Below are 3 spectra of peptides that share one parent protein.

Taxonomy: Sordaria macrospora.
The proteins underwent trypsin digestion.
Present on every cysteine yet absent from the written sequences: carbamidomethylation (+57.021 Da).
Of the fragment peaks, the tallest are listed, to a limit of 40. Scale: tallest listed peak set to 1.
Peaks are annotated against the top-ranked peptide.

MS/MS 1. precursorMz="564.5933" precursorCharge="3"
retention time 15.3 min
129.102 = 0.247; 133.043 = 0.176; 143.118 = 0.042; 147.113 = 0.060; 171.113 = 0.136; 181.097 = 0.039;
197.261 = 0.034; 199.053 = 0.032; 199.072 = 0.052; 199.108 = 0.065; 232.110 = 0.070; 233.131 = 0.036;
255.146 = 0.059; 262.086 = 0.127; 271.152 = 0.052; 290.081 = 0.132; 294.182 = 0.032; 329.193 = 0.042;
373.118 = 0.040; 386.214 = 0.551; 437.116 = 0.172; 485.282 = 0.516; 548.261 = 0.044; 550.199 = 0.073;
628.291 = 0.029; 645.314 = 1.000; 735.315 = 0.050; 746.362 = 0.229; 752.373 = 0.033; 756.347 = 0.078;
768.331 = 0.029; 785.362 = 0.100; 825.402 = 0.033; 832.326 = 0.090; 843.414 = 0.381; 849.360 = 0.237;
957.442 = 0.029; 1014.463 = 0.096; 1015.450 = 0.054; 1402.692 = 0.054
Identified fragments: 329.193 = y3 +GRP, 386.214 = y4 +G, 485.282 = y5 +V, 645.314 = y6 +C, 746.362 = y7 +T, 843.414 = y8 +P, 1402.692 = y13, 290.081 = b2 +CE, 437.116 = b3 +M(ox), 550.199 = b4 +I, 735.315 = b6 +KG, 849.360 = b7 +N, 255.146 = y2-NH3, 628.291 = y6-NH3, 825.402 = y8-H2O, 373.118 = b3-CH4SO, 785.362 = b7-CH4SO, 832.326 = b7-NH3, 133.043 = a1, 262.086 = a2, 171.113 = int(PT-CO), 181.097 = int(PT-H2O), 199.108 = int(PT), 271.152 = int(GGR)
Likeliest peptide: CEM(ox)IKGNPTCVGGRP (firm)

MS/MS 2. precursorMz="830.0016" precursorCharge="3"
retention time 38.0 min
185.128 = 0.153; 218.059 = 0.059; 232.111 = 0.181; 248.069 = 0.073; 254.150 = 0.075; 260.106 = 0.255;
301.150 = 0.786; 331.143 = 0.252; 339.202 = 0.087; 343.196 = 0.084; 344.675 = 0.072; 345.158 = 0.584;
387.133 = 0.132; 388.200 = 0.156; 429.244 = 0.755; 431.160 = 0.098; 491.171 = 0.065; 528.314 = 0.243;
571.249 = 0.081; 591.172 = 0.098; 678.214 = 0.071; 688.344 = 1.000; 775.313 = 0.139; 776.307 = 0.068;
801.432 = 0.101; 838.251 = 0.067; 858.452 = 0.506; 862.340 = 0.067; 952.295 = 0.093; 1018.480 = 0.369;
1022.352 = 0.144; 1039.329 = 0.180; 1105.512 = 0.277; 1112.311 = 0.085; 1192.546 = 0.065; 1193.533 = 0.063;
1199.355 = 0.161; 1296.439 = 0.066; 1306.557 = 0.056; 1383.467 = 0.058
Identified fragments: 301.150 = y4, 429.244 = y5 +K, 528.314 = y6 +V, 688.344 = y7 +C, 344.675 = y7^2, 801.432 = y8 +I, 858.452 = y9 +G, 1018.480 = y10 +C, 1105.512 = y11 +S, 1192.546 = y12 +S, 185.128 = b2 +AI, 345.158 = b3 +C, 571.249 = b5 +PE, 775.313 = b7 +GM(ox), 862.340 = b8 +S, 1296.439 = b11 +CCN, 1383.467 = b12 +S, 218.059 = int(CG), 232.111 = int(CV-CO), 248.069 = int(SC), 260.106 = int(CV), 331.143 = int(CGI), 387.133 = int(CPE), 388.200 = int(CVK), 431.160 = int(PEGM(ox)), 491.171 = int(CGIC)
Likeliest peptide: AICPEGM(ox)SCCNSSCGICVKPGGA (firm)

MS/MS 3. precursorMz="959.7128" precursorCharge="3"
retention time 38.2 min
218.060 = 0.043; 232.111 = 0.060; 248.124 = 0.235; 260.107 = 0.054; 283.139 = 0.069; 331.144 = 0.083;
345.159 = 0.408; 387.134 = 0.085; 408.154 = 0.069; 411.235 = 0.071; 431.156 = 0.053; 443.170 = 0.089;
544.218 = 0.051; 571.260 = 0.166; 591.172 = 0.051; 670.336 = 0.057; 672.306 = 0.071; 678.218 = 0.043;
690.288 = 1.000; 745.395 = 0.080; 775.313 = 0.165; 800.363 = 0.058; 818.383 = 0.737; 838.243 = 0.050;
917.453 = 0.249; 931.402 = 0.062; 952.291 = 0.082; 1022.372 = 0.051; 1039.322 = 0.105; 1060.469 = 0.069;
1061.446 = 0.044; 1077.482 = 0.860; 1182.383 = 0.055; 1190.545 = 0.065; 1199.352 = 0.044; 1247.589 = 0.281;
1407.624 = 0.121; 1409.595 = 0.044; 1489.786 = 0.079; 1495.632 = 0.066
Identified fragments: 248.124 = y2 +TQ, 408.154 = y3 +C, 690.288 = y7, 818.383 = y8 +K, 917.453 = y9 +V, 1077.482 = y10 +C, 1247.589 = y12 +GI, 1407.624 = y13 +C, 345.159 = b3 +AIC, 571.260 = b5 +PE, 775.313 = b7 +GM(ox), 1022.372 = b9 +SC, 800.363 = y8-H2O, 1060.469 = y10-NH3, 218.060 = int(CG), 232.111 = int(CV-CO), 260.107 = int(CV), 283.139 = int(PGGA), 331.144 = int(CGI), 387.134 = int(CPE), 431.156 = int(PEGM(ox)), 443.170 = int(PGGAC), 544.218 = int(PGGACT)
Likeliest peptide: AICPEGM(ox)SCCNSSCGICVKPGGACTQ (firm)

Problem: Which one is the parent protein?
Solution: Uncharacterized protein (SMACR_01548, A0A8S9A1K7).

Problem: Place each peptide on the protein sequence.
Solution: CEMIKGNPTCVGGRP (37-51), AICPEGMSCCNSSCGICVKPGGA (201-223), AICPEGMSCCNSSCGICVKPGGACTQ (201-226).

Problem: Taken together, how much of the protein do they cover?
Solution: 17%, that is 41 of 240 residues.